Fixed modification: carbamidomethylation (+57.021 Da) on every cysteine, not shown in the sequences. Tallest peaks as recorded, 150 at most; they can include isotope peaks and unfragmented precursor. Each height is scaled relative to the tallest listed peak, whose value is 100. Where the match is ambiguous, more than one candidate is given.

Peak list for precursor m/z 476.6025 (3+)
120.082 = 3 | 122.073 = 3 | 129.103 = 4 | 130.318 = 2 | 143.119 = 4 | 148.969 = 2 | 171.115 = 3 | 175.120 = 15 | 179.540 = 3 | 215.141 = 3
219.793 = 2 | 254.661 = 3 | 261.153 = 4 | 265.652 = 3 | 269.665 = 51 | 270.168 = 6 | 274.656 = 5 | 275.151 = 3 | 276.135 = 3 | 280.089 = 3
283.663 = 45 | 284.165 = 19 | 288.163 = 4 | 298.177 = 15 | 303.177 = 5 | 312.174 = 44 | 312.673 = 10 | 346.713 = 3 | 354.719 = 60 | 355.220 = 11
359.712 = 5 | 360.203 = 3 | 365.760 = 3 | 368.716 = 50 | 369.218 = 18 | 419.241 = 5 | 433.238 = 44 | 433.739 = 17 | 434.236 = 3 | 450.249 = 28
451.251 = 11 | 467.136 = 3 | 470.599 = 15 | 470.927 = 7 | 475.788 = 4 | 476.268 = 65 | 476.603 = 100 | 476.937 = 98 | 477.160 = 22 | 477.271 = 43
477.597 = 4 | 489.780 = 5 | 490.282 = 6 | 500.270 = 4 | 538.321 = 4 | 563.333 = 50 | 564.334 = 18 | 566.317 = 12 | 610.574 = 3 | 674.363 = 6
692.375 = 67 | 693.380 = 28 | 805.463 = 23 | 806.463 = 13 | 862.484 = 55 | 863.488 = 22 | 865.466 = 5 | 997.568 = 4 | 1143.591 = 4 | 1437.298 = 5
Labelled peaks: 175.12 -> y1+ +R, 303.18 -> y2+ +Q, 450.25 -> y3+ +F, 563.33 -> y4+ +I, 692.38 -> y5+ +E, 805.46 -> y6+ +L, 862.48 -> y7+ +G, 500.27 -> y8++ +H, 1143.59 -> y10+ +GS, 566.32 -> b5+, 283.66 -> b5++, 312.17 -> b6++ +G, 368.72 -> b7++ +L, 865.47 -> b8+ +E, 433.24 -> b8++, 489.78 -> b9++ +I, 674.36 -> y5-H2O+, 274.66 -> b5-H2O++, 275.15 -> b5-NH3++, 359.71 -> b7-H2O++, 360.20 -> b7-NH3++, 538.32 -> a5+, 470.60 -> precursor-H2O+++, 470.93 -> precursor-NH3+++, 476.60 -> precursor+++, 143.12 -> internal GL-CO, 171.12 -> internal GL, 276.14 -> internal FQ, 120.08 -> immonium F, 284.17 -> b5++ M+1, 312.67 -> b6++ M+1, 369.22 -> b7++ M+1, 433.74 -> b8++ M+1, 451.25 -> y3+ M+1, 476.94 -> precursor+++ M+1, 477.27 -> precursor+++ M+2, 490.28 -> b9++ M+1, 564.33 -> y4+ M+1, 693.38 -> y5+ M+1, 806.46 -> y6+ M+1, 863.49 -> y7+ M+1
First choice: RKGSHGLEIFQR
Estimated confidence: 0.99
Modified residues: none; Elemental formula: C62H102N22O17; Monoisotopic mass: 1426.7793 Da; Neutral mass: 1426.786 Da; Residues the ladder does not order: R1-K2, G3-S4

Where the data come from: The biological material was derived from Homo sapiens. The study compares the secreted proteins (secretome) of parental MDA-MB-231 breast cancer cells and a bone-tropic subclone (1833). Both were grown under normoxia or hypoxia for 24 h. Conditioned media were analysed by label-free proteomics (two repeats) and by SILAC with standard and reverse labelling (two repeats). Sample conditions: strain: MDA-MB-231 bone tropic 1833 subclone; material: conditioned medium (secretome); treatment: hypoxia (1% oxygen); time: 24 h; medium: serum-free DMEM; method: label-free. The proteins had been digested by trypsin. Fragmentation mode: HCD.